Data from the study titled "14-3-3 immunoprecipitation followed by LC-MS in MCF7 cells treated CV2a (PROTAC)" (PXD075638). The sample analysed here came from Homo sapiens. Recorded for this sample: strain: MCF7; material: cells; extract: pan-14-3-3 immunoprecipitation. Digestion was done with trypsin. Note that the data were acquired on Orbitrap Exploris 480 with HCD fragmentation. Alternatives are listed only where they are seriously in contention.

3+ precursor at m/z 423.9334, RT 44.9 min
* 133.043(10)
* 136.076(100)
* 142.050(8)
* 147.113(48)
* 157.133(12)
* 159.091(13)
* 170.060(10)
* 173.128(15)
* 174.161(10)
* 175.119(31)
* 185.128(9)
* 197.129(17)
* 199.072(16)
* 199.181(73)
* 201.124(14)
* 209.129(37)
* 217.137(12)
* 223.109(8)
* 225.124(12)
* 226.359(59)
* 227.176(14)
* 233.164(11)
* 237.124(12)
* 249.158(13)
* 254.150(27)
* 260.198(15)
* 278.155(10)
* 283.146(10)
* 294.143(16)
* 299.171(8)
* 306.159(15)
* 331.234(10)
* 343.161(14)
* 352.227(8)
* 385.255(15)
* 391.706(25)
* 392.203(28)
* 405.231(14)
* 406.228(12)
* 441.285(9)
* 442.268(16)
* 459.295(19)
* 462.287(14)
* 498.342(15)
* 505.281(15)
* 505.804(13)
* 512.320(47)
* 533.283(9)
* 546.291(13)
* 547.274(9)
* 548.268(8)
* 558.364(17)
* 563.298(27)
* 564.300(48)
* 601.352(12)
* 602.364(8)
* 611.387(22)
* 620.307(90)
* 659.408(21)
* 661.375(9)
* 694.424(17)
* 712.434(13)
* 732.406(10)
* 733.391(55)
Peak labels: 147.113 = y1, 260.198 = y2, 331.234 = y3, 459.295 = y4, 558.364 = y5, 659.408 = y6, 512.320 = b4, 611.387 = b5, 712.434 = b6, 505.804 = b9^2+, 441.285 = y4-18, 442.268 = y4-17, 694.424 = b6-18
Candidate sequences:
1) LRLEVTVQALK, 0.99
Calculated mass: 1268.7816 Da | Mass error: -2.6 ppm | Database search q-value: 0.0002 | Protein match: Myosin-14 (MYH14, Q7Z406) | Location: 1580-1590 | Measured neutral mass: 1268.778 Da | Stretches of unproven order: L1-E4